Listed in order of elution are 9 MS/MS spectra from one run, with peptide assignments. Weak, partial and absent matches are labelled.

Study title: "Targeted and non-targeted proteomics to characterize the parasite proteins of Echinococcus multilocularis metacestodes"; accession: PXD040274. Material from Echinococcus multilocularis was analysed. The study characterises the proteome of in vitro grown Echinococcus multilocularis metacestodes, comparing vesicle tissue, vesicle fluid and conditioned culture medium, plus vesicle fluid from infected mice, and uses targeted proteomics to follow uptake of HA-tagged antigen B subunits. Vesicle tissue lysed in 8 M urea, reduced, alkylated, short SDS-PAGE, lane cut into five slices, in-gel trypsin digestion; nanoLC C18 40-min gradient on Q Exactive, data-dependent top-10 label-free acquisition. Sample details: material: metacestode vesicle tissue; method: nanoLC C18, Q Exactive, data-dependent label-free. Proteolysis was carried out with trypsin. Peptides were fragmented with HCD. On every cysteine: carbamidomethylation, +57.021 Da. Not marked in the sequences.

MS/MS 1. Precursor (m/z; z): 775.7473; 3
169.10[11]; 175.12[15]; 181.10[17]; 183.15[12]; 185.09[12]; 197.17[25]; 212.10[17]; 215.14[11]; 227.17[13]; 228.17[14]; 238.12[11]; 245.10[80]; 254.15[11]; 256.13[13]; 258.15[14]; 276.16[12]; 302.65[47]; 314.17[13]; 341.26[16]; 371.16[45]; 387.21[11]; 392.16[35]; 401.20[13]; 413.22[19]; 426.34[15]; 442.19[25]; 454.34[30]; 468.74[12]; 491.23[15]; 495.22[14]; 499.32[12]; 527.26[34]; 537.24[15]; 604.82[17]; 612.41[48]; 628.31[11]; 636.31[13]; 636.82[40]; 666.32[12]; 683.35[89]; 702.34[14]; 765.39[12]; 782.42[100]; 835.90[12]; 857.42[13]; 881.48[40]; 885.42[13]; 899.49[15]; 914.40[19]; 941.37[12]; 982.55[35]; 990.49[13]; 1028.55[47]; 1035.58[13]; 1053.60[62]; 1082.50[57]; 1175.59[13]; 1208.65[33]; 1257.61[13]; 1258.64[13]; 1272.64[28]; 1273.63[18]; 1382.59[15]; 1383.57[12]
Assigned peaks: 276.16 is y2 | 413.22 is y3 | 527.26 is y4 | 683.35 is y6 | 782.42 is y7 | 881.48 is y8 | 1028.55 is y9 | 1175.59 is y10 | 1272.64 is y11 | 636.82 is y11++ | 857.42 is y16++ | 228.17 is b2 | 341.26 is b3 | 454.34 is b4 | 612.41 is b6 | 982.55 is b10 | 1053.60 is b11 | 258.15 is y2-H2O | 666.32 is y6-NH3 | 765.39 is y7-NH3 | 1208.65 is y11-CH4SO | 604.82 is y11-CH4SO++ | 628.31 is y11-NH3++ | 1035.58 is b11-H2O | 426.34 is a4 | 169.10 is internal-AP | 185.09 is internal-PS | 227.17 is internal-II | 238.12 is internal-SAP-H2O | 245.10 is internal-PM(ox) | 256.13 is internal-SAP | 371.16 is internal-PSAD | 392.16 is internal-PM(ox)F | 442.19 is internal-PSADA | 491.23 is internal-PM(ox)FV
Shortlist: {"KVIISAPSADAPM(ox)FVVGVNHEK": 0.99}
Molecular formula: C104H169N27O31S

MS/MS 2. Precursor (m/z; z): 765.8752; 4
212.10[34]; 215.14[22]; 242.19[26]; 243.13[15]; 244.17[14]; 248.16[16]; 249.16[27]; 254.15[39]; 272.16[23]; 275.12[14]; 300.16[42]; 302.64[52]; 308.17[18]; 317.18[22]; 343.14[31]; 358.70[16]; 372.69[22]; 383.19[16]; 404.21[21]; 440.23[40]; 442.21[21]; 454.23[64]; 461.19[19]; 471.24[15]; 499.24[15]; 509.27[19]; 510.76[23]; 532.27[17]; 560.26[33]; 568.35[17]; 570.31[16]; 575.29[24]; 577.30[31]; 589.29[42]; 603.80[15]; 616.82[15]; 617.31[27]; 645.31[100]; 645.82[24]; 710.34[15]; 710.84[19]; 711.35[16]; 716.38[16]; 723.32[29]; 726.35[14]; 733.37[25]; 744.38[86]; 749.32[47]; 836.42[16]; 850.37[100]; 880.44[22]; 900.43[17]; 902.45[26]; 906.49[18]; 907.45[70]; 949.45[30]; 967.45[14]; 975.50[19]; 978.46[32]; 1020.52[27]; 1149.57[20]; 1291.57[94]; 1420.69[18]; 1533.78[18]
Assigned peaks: 248.16 is y2 | 645.31 is b6 | 744.38 is b7 | 372.69 is b7++ | 907.45 is b8 | 454.23 is b8++ | 1020.52 is b9 | 510.76 is b9++ | 1149.57 is b10 | 575.29 is b10++ | 603.80 is b11++ | 1533.78 is b14 | 617.31 is a6 | 716.38 is a7 | 254.15 is internal-GTL-H2O | 272.16 is internal-GTL | 300.16 is internal-LAD | 461.19 is internal-ADHH
Shortlist: {"ALADHHVYLEGTLLKPNM(ox)VTCGQSCTK isolated at M+1": 0.90}
Molecular formula: C130H211N37O42S3

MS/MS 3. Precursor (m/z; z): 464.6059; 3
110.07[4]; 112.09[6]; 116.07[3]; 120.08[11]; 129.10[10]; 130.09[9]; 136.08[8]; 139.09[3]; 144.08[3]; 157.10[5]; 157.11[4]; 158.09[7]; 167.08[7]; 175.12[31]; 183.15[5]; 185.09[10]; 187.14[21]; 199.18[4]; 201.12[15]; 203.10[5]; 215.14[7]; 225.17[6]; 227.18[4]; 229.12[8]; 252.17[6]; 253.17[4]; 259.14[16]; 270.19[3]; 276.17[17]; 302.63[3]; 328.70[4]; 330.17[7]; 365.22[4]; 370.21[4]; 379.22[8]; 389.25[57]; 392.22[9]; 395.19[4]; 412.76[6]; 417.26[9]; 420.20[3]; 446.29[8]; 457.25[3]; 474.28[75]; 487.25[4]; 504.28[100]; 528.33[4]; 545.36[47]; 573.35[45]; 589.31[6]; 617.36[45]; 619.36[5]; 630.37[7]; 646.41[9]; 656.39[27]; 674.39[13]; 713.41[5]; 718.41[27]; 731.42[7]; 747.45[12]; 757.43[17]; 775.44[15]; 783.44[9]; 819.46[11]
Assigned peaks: 175.12 is y1 | 276.17 is y2 | 389.25 is y3 | 504.28 is y4 | 617.36 is y5 | 718.41 is y6 | 819.46 is y7 | 270.19 is b2 | 417.26 is b3 | 474.28 is b4 | 573.35 is b5 | 674.39 is b6 | 775.44 is b7 | 157.11 is y1-H2O | 158.09 is y1-NH3 | 259.14 is y2-NH3 | 487.25 is y4-NH3 | 253.17 is b2-NH3 | 457.25 is b4-NH3 | 656.39 is b6-H2O | 328.70 is b6-H2O++ | 757.43 is b7-H2O | 379.22 is b7-H2O++ | 446.29 is a4 | 545.36 is a5 | 646.41 is a6 | 747.45 is a7 | 129.10 is internal-GV-CO | 157.10 is internal-GV | 185.09 is internal-TT-H2O | 187.14 is internal-TL-CO | 201.12 is internal-VT | 203.10 is internal-TT | 215.14 is internal-TL | 229.12 is internal-LD | 330.17 is internal-TLD | 112.09 is imm(R-NH3) | 120.08 is imm(F)
Shortlist: {"RLFGVTTLDITR": 0.99}
Molecular formula: C62H106N18O18

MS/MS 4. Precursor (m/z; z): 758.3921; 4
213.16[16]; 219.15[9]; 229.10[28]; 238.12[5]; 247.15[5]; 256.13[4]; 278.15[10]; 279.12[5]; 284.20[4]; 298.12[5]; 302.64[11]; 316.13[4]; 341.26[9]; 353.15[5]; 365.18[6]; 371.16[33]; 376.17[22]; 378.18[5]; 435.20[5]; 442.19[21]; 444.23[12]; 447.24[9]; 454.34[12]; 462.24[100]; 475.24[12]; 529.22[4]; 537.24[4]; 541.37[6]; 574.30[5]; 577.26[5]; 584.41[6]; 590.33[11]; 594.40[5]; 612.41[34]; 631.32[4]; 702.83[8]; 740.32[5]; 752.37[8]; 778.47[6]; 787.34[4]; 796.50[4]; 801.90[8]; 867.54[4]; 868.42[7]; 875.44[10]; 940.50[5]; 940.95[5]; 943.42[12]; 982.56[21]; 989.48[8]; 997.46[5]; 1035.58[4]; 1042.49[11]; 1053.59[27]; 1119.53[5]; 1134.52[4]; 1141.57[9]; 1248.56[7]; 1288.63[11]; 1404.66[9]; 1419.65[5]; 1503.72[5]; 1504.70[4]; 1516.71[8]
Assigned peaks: 278.15 is y2 | 365.18 is y3 | 462.24 is y4 | 577.26 is y5 | 740.32 is y6 | 868.42 is y7 | 997.46 is y8 | 1134.52 is y9 | 1248.56 is y10 | 1404.66 is y12 | 702.83 is y12++ | 1503.72 is y13 | 752.37 is y13++ | 801.90 is y14++ | 875.44 is y15++ | 940.95 is y16++ | 989.48 is y17++ | 341.26 is b3 | 454.34 is b4 | 541.37 is b5 | 612.41 is b6 | 796.50 is b8 | 867.54 is b9 | 982.56 is b10 | 1053.59 is b11 | 444.23 is y4-H2O | 594.40 is b6-H2O | 778.47 is b8-H2O | 1035.58 is b11-H2O | 940.50 is b19-NH3++ | 584.41 is a6 | 213.16 is internal-VI | 219.15 is internal-FV-CO | 229.10 is internal-PM | 238.12 is internal-SAP-H2O | 247.15 is internal-FV | 256.13 is internal-SAP | 279.12 is internal-MF | 298.12 is internal-PSM-H2O | 316.13 is internal-PSM | 371.16 is internal-PSAD | 376.17 is internal-PMF | 442.19 is internal-PSADA | 574.30 is internal-PMFVV | 631.32 is internal-PMFVVG
Shortlist: {"KVIISAPSADAPMFVVGVNHEKYDPSMK": 0.99}
Molecular formula: C136H216N34O40S2

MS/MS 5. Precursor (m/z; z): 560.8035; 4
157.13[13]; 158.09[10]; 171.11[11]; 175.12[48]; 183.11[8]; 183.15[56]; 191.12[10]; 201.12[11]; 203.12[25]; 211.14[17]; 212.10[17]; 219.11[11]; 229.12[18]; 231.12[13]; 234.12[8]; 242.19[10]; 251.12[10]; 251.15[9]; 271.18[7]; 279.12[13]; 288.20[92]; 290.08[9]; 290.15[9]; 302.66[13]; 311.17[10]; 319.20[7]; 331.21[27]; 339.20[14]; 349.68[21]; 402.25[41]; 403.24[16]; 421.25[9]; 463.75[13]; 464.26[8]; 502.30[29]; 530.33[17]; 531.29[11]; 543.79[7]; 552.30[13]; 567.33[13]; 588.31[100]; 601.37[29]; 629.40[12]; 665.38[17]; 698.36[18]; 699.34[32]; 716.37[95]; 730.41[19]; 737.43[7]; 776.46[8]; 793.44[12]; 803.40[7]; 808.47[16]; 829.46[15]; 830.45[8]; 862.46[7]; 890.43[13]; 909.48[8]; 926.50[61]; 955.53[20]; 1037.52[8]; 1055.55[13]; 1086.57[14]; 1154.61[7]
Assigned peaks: 175.12 is y1 | 331.21 is y3 | 402.25 is y4 | 531.29 is y5 | 588.31 is y6 | 716.37 is y7 | 829.46 is y8 | 926.50 is y9 | 463.75 is y9++ | 1055.55 is y10 | 1154.61 is y11 | 242.19 is b2 | 567.33 is b5 | 737.43 is b7 | 808.47 is b8 | 955.53 is b9 | 1086.57 is b10 | 543.79 is b10++ | 158.09 is y1-NH3 | 698.36 is y7-H2O | 699.34 is y7-NH3 | 349.68 is y7-H2O++ | 909.48 is y9-NH3 | 339.20 is b3-NH3 | 183.15 is internal-PI-CO | 191.12 is internal-AF-CO | 201.12 is internal-VE-CO | 203.12 is internal-MV-CO | 211.14 is internal-PI | 212.10 is internal-NP | 219.11 is internal-AF | 229.12 is internal-VE | 231.12 is internal-MV | 251.12 is internal-FM-CO | 279.12 is internal-FM | 290.15 is internal-AAF | 311.17 is internal-PNV
Shortlist: {"LKNPNVAAFMVEPIQGEAGVR": 0.99}
Molecular formula: C99H162N28O29S
Likely co-fragmented peptide: AVLHMLQCEVVDLR, 3+, precursor 561.63. Ions: 171.11 is b2 | 288.20 is y2 | 421.25 is b4 | 502.30 is y4 | 552.30 is b5 | 601.37 is y5 | 665.38 is b6 | 730.41 is y6 | 793.44 is b7 | 890.43 is y7

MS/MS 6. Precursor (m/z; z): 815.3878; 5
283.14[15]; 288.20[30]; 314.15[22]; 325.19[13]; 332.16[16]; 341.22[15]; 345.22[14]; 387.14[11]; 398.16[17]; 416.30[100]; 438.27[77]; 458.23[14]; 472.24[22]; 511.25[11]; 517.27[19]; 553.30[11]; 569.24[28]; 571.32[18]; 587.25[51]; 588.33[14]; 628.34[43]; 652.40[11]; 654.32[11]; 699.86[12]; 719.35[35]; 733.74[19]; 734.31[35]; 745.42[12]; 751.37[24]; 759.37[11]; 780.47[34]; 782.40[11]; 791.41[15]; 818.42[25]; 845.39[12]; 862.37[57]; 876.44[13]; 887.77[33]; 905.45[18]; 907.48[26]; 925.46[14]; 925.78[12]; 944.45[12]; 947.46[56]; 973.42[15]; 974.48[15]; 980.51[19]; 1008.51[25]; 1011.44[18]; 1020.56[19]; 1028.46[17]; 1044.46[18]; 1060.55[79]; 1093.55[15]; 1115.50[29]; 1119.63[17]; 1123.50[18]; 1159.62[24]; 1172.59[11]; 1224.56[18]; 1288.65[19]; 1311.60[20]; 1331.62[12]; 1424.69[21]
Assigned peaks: 416.30 is y3 | 745.42 is y6 | 905.45 is y7 | 517.27 is y8++ | 387.14 is b3 | 734.31 is b6 | 862.37 is b7 | 1123.50 is b20++ | 1224.56 is b22++ | 1028.46 is b9-H2O | 314.15 is internal-PSF-H2O | 332.16 is internal-PSF | 341.22 is internal-AVGI
Shortlist: {"CPEALYQPSFLGM(ox)EAVGIHETTFNSIMKCDVDIRK": 0.45, "CPEALYQPSFLGMEAVGIHETTFNSIM(ox)KCDVDIRK": 0.45}
The doubt is over which residue is modified.
Likely co-fragmented peptide: LTQEVIEVMAGDGLR, 2+, precursor 815.93. Ions: 288.20 is y2 | 345.22 is y3 | 472.24 is b4 | 719.35 is y7 | 818.42 is y8 | 947.46 is y9 | 1060.55 is y10 | 1159.62 is y11 | 1288.65 is y12

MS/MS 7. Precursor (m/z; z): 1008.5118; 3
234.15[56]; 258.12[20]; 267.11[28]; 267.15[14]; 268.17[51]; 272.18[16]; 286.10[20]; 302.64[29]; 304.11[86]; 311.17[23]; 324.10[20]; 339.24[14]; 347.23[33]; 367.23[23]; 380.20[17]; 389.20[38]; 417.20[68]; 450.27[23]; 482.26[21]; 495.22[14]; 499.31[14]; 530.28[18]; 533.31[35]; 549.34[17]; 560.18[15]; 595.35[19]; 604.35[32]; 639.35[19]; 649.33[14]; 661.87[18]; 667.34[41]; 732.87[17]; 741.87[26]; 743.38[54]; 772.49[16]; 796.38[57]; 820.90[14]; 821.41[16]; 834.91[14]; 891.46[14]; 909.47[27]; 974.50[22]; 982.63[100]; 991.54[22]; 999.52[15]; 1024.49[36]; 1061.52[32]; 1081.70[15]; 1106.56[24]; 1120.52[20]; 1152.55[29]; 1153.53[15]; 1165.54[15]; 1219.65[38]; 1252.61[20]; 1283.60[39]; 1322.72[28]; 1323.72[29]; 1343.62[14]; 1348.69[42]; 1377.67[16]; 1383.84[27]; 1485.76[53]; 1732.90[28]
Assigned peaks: 772.49 is y7 | 982.63 is y9 | 1081.70 is y10 | 1383.84 is y13 | 324.10 is b2
Shortlist: {"YCSDAM(ox)ICIVTNPVNSTVPIAAEILKK": 0.60}

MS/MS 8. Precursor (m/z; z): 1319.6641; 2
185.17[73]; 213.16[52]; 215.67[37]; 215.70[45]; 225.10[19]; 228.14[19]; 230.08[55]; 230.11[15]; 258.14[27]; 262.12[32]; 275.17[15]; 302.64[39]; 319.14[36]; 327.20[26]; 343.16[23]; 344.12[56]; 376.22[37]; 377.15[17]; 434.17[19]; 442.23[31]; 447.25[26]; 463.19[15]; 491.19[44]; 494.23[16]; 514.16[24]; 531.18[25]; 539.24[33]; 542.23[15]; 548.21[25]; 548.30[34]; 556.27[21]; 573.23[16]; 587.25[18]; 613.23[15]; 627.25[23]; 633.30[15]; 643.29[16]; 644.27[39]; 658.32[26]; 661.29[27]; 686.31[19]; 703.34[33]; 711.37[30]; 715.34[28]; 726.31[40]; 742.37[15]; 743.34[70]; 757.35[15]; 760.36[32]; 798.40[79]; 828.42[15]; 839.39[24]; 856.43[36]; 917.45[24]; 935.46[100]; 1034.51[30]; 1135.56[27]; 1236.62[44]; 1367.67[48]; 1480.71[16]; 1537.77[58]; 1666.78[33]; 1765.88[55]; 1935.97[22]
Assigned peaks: 275.17 is y2 | 376.22 is y3 | 447.25 is y4 | 548.30 is y5 | 711.37 is y6 | 798.40 is y7 | 935.46 is y8 | 1034.51 is y9 | 1135.56 is y10 | 1236.62 is y11 | 1367.67 is y12 | 1537.77 is y14 | 1666.78 is y15 | 1765.88 is y16 | 1935.97 is y18 | 213.16 is b2 | 327.20 is b3 | 442.23 is b4 | 556.27 is b5 | 703.34 is b6 | 760.36 is b7 | 258.14 is y2-NH3 | 917.45 is y8-H2O | 539.24 is b5-NH3 | 686.31 is b6-NH3 | 743.34 is b7-NH3 | 856.43 is b8-NH3 | 185.17 is a2 | 225.10 is internal-HS | 228.14 is internal-IN | 230.08 is internal-ND | 230.11 is internal-TQ | 262.12 is internal-NF | 319.14 is internal-NFG | 343.16 is internal-IND | 344.12 is internal-NDN | 377.15 is internal-DNF | 434.17 is internal-DNFG | 491.19 is internal-NDNF
Shortlist: {"VINDNFGIVEGLMTTVHSYTATQK": 0.99}
Molecular formula: C116H184N30O38S

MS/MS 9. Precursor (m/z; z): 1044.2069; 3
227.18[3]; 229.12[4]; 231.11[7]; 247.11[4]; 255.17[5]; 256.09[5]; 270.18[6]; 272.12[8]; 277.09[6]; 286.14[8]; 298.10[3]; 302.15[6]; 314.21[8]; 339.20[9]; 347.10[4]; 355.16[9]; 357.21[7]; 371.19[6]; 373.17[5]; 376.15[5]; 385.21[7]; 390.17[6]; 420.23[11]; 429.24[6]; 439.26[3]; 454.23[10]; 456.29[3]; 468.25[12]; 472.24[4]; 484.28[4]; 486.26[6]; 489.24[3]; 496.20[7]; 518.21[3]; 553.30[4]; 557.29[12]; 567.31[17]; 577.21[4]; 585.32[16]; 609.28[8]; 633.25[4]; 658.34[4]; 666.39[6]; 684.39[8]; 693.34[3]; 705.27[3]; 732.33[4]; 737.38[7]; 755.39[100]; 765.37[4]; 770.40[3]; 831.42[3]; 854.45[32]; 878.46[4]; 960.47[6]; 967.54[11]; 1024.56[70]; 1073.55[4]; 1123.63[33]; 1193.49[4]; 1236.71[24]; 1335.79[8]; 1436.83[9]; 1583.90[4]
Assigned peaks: 420.23 is y3 | 557.29 is y4 | 658.34 is y5 | 755.39 is y6 | 854.45 is y7 | 967.54 is y8 | 484.28 is y8++ | 1024.56 is y9 | 1123.63 is y10 | 1236.71 is y11 | 1335.79 is y12 | 1436.83 is y13 | 1583.90 is y14 | 314.21 is b3 | 429.24 is b4 | 486.26 is b5 | 585.32 is b6 | 684.39 is b7 | 831.42 is b8 | 960.47 is b9 | 1073.55 is b10 | 737.38 is y6-H2O | 468.25 is b5-H2O | 567.31 is b6-H2O | 666.39 is b7-H2O | 229.12 is internal-LD | 247.11 is internal-VM(ox) | 270.18 is internal-LVG | 272.12 is internal-DGV | 277.09 is internal-M(ox)E | 286.14 is internal-LDG | 298.10 is internal-HC | 347.10 is internal-DCA | 371.19 is internal-ELQ | 376.15 is internal-VM(ox)E | 385.21 is internal-VLDG | 390.17 is internal-M(ox)EL | 489.24 is internal-VM(ox)EL | 496.20 is internal-PTHC | 609.28 is internal-PTHCL
Shortlist: {"TVLDGVVM(ox)ELQDCAFTVLVGIVPTHCLK": 0.99}
Molecular formula: C138H228N34O42S3